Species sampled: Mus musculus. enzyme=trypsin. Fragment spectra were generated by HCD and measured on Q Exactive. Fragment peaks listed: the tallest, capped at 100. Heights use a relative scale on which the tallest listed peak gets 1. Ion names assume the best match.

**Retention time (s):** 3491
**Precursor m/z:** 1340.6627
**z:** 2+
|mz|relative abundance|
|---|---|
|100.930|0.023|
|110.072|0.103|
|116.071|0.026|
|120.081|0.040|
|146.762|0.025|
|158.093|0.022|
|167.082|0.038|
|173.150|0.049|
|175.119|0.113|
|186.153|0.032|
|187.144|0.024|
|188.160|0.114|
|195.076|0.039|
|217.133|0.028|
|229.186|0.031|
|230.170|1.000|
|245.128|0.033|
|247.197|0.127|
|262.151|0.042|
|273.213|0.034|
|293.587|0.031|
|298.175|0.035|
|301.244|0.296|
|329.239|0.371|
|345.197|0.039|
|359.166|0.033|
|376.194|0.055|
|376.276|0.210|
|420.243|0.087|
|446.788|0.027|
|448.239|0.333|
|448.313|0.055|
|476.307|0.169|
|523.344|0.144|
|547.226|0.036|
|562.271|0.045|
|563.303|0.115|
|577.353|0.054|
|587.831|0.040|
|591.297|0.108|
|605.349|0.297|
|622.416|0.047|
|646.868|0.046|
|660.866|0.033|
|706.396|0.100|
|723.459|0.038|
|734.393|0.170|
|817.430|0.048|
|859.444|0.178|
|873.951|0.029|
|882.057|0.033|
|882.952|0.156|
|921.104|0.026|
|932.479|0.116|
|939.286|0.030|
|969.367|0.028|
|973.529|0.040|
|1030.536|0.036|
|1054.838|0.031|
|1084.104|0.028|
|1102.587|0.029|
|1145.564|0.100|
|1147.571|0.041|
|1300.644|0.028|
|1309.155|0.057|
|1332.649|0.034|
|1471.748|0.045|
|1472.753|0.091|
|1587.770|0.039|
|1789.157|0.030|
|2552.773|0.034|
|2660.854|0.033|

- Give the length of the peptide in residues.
  A total of 20 residues.

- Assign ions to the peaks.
  175.119 → y1
262.151 → y2
376.194 → y3
562.271 → y4
859.444 → y7
1471.748 → y12
329.239 → b1
476.307 → b2
605.349 → b3
734.393 → b4
158.093 → y1-NH3
359.166 → y3-NH3
817.430 → b5-CH4SO
1030.536 → b7-CH4SO
1145.564 → b8-CH4SO
301.244 → a1
448.313 → a2
577.353 → a3
706.396 → a4
298.175 → LPS internal
120.081 → immonium F
230.170 → tag ion

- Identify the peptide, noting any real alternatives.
  [TMT6plex]-VFEEM[Oxidation]NVDLQEELPSLWNSR
Confidence: 99%

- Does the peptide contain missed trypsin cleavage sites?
  No.

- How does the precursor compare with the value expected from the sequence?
  The calculated m/z equals 1340.6599; accordingly, the error equals +2.1 ppm.

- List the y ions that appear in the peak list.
  y1, y2, y3, y4, y7 and y12.